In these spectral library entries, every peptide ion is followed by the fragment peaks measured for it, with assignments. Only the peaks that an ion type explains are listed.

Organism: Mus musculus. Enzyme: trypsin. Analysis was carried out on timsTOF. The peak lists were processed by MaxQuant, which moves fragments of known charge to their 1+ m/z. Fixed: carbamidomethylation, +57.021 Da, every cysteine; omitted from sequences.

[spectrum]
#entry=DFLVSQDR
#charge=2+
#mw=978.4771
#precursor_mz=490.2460
(120.081,75) imm(F)
(175.119,20) y1
(235.107,100) a2
(263.103,73) b2
(376.186,18) b3
(505.237,76) y4
(604.304,77) y5
(717.388,43) y6
Est. probability: 98%